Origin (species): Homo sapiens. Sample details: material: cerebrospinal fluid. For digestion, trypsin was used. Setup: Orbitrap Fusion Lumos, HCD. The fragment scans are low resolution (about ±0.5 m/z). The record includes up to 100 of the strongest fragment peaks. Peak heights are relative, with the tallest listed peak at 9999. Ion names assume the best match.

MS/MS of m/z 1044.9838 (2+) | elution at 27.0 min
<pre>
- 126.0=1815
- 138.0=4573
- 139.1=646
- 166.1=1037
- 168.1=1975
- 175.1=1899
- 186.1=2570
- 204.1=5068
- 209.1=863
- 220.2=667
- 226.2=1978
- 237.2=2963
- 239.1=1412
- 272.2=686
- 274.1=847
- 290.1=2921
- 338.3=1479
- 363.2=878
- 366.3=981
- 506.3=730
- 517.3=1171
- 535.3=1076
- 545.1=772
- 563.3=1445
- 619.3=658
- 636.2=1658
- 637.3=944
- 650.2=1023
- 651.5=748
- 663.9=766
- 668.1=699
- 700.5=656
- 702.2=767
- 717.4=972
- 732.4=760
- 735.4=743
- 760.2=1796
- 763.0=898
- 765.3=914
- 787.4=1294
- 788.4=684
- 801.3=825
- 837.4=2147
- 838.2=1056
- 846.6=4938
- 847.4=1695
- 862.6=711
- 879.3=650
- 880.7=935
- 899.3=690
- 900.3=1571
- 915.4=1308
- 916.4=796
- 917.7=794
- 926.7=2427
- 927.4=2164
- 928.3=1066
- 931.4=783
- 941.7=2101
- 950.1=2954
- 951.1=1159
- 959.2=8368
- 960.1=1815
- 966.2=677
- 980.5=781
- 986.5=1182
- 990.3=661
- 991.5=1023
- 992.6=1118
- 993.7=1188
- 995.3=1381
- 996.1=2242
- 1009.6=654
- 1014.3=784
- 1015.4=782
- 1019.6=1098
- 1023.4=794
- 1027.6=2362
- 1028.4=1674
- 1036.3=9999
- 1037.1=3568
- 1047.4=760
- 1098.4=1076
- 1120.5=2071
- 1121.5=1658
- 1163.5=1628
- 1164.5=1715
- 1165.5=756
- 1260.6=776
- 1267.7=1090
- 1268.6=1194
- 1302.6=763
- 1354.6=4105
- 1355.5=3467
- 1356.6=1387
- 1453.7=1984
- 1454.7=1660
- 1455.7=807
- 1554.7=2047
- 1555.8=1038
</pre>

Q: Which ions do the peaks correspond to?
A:
  175.1 y1
  272.2 y2
  506.3 y4
  517.3 b5-H2O
  535.3 b5
  563.3 y5
  619.3 b6-NH3
  636.2 b6
  700.5 y6
  717.4 b7-H2O
  735.4 b7
  787.4 y7
  788.4 y7+i
  846.6 y15^2
  916.4 y8
  959.2 y17^2
  1009.6 y18^2
  1019.6 y9
  1036.3 precursor-H2O^2
  1120.5 y10
  1121.5 y10+i
  1267.7 y11
  1302.6 b12
  1354.6 y12
  1355.5 y12+i
  1453.7 y13
  1454.7 y13+i
  1554.7 y14
  1555.8 y14+i

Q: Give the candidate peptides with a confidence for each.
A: ATPQHTVSFTCESHGFSPR
Match confidence: very strong